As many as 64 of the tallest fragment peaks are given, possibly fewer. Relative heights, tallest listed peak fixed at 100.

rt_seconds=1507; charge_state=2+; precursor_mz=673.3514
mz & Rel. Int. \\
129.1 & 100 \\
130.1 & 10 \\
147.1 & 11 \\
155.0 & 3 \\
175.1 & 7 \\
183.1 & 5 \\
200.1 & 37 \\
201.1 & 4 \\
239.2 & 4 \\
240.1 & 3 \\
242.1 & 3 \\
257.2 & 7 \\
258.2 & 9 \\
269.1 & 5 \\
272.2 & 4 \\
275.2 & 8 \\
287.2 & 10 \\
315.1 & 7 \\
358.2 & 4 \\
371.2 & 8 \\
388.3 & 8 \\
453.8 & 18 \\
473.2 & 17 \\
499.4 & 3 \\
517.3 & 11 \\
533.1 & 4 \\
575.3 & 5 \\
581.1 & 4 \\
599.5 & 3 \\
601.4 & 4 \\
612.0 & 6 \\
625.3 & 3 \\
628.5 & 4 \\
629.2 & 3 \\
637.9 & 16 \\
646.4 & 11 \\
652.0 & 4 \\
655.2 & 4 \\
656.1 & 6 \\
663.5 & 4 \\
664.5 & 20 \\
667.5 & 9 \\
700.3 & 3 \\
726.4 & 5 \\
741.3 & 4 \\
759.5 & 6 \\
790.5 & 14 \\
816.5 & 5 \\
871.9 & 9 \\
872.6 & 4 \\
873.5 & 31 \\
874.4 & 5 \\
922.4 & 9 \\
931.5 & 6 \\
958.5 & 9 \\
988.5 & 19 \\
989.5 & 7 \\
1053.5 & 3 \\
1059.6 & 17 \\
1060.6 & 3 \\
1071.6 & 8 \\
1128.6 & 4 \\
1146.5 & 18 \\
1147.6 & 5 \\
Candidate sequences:
  AKSADGGIEELQK, probability 0.99
Modifications: none | Theoretical neutral mass: 1344.6885 Da | Matched intensity: 71% | Backbone bonds with an ion: 12 of 12 | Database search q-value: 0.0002 | Precursor neutral mass: 1344.688 Da | Order taken from the database: none
Interpreted peaks:
| m/z | ion |
|---|---|
| 129.1 | y(1)-H2O |
| 147.1 | y(1) |
| 183.1 | b(2)-NH3 |
| 200.1 | b(2) |
| 257.2 | y(2)-H2O |
| 258.2 | y(2)-NH3 |
| 269.1 | b(3)-H2O |
| 275.2 | y(2) |
| 287.2 | b(3) |
| 358.2 | b(4) |
| 371.2 | y(3)-NH3 or y(6)-H2O^2 |
| 388.3 | y(3) |
| 473.2 | b(5) |
| 517.3 | y(4) |
| 637.9 | y(12)^2 |
| 646.4 | y(5) |
| 664.5 | precursor-H2O^2 |
| 700.3 | b(8) |
| 759.5 | y(6) |
| 816.5 | y(7) |
| 873.5 | y(8) |
| 874.4 | y(8) iso1 |
| 958.5 | b(10) |
| 988.5 | y(9) |
| 989.5 | y(9) iso1 |
| 1053.5 | b(11)-H2O |
| 1059.6 | y(10) |
| 1060.6 | y(10) iso1 |
| 1071.6 | b(11) |
| 1128.6 | y(11)-H2O |
| 1146.5 | y(11) |
| 1147.6 | y(11) iso1 |

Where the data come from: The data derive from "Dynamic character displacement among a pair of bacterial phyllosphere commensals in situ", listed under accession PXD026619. Species listed for the study: Rhizobium sp. Leaf68 and Sphingomonas sp. Leaf257. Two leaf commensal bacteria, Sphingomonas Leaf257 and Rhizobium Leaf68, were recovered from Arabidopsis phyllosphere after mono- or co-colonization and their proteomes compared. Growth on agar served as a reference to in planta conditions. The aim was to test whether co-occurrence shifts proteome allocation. Digestion enzyme: trypsin. Acquisition details: instrument Orbitrap Fusion, fragmentation HCD. Fragments were measured at unit resolution, so match them within 0.5 m/z.